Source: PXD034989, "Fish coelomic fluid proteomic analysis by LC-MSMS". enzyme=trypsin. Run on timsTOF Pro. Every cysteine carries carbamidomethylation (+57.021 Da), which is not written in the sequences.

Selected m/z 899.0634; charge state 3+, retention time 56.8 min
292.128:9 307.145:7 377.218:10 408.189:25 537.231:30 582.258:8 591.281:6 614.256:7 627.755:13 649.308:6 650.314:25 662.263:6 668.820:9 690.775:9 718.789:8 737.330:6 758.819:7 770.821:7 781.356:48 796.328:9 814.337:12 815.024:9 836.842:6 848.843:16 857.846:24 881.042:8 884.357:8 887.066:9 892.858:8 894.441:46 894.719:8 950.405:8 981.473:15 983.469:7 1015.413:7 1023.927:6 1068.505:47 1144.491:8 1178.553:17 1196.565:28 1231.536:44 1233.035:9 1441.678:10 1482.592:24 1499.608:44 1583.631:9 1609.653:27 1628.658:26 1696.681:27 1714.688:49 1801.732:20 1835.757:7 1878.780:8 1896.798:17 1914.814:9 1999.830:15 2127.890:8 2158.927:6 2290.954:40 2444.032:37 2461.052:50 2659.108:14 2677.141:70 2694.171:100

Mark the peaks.
y2 307.145, y3 408.189, y4 537.231, y5 650.314, y6 781.356, y7 894.441, y8 981.473, y9 1068.505, y10 1196.565, y11 2+ 649.308, y13 1441.678, y17 1999.830, y18 2127.890, y19 2290.954, y21 2461.052, b3 292.128, b10 2+ 627.755, b13 1499.608, b14 2+ 814.337, b15 1714.688, b15 2+ 857.846, b16 1801.732, b17 1914.814, b19 2158.927, b20 2+ 1144.491, y10-H2O 1178.553, y12-H2O 2+ 668.820, y21-NH3 2444.032, b11-H2O 2+ 662.263, b12-H2O 2+ 690.775, b13-NH3 1482.592, b14-H2O 1609.653, b15-H2O 1696.681, b15-H2O 2+ 848.843, b16-NH3 2+ 892.858, b17-H2O 1896.798

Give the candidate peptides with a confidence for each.
  SFGLYQHCCTSGTQSSLMLETCK, 0.99